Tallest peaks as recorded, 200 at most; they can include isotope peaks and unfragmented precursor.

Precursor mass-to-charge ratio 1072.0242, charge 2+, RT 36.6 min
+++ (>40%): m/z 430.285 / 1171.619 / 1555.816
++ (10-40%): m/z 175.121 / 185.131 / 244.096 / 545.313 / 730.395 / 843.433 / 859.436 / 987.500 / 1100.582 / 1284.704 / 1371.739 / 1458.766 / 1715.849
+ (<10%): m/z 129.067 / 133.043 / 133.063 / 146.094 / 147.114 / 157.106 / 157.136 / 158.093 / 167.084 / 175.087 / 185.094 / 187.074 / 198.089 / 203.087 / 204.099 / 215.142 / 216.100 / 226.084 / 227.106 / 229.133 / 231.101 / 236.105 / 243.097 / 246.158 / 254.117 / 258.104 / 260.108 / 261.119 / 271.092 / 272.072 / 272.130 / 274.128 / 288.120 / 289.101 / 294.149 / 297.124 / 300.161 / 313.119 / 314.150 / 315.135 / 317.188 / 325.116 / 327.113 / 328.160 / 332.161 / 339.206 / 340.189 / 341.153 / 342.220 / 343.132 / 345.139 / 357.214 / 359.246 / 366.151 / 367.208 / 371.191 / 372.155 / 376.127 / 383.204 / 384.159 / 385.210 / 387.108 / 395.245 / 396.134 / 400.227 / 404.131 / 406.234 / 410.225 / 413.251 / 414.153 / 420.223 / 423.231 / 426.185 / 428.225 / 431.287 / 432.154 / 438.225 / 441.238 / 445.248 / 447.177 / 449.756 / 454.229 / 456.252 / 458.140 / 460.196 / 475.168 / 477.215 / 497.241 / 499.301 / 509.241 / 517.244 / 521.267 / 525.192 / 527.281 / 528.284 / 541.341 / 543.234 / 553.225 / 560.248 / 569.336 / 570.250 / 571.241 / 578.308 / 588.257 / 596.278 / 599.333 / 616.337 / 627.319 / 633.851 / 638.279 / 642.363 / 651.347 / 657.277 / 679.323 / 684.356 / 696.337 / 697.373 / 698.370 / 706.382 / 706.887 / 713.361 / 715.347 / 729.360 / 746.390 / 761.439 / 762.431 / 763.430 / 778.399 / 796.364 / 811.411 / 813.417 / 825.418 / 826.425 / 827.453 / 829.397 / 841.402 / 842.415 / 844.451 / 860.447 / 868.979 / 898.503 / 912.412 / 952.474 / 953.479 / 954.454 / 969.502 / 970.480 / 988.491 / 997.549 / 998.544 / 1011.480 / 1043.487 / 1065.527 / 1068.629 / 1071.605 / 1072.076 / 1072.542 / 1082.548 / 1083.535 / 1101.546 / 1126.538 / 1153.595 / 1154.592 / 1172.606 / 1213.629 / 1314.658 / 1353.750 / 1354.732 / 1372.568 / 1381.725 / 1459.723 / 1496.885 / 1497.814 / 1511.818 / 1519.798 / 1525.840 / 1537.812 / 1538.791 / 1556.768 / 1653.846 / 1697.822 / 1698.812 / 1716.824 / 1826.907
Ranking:
1) IADQC(cam)PSSLAIQENAN(deam)ALAR (99%)
Modifications: carbamidomethylation on C5 and deamidation on N16
Molecular formula: C88H147N27O33S
Mass error: -1.7 ppm
Share of listed intensity explained: 69%
Backbone bonds with an ion: 18 of 19
From protein: Fructose-bisphosphate aldolase B (Aldob, Q91Y97)
Location: 154-173
Protein's organism: Mus musculus
Observed mass: 2142.034 Da
Peak annotations:
- 133.043: imm(C(cam))
- 157.136: a2
- 158.093: y1-NH3
- 167.084: PS-H2O internal
- 175.121: y1
- 185.094: PS internal
- 185.131: b2
- 187.074: AD internal
- 216.100: DQ-CO internal
- 229.133: y2-NH3
- 244.096: DQ internal
- 246.158: y2
- 254.117: PSS-H2O internal
- 272.130: PSS internal
- 289.101: QC(cam) internal
- 300.161: b3
- 315.135: ADQ internal
- 342.220: y3-NH3
- 359.246: y3
- 372.155: QEN internal
- 385.210: PSSL internal
- 404.131: DQC(cam) internal
- 413.251: y4-NH3
- 428.225: b4
- 430.285: y4
- 431.287: y4 iso1
- 456.252: PSSLA internal
- 475.168: ADQC(cam) internal
- 545.313: y5
- 569.336: PSSLAI internal
- 570.250: b5-H2O
- 588.257: b5
- 616.337: y6
- 633.851: y12-H2O 2+
- 713.361: y7-NH3
- 730.395: y7
- 842.415: y8-NH3
- 859.436: y8
- 860.447: y8 iso1
- 954.454: b9-H2O
- 969.502: y9-H2O
- 970.480: y9-NH3
- 987.500: y9
- 1043.487: b10
- 1100.582: y10
- 1153.595: y11-H2O
- 1154.592: y11-NH3
- 1171.619: y11
- 1284.704: y12
- 1353.750: y13-H2O
- 1354.732: y13-NH3
- 1371.739: y13
- 1458.766: y14
- 1537.812: y15-H2O
- 1538.791: y15-NH3
- 1555.816: y15
- 1697.822: y16-H2O
- 1698.812: y16-H2O iso1
- 1715.849: y16
- 1826.907: y17-NH3

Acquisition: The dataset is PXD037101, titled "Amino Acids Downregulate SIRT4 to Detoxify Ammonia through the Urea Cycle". Sample origin: Mus musculus. Experimental condition: material: liver; extract: carbamyl-lysine peptide immunoenrichment. Peptides were generated by digestion with trypsin. Recorded with HCD fragmentation (instrument: Orbitrap Fusion Lumos).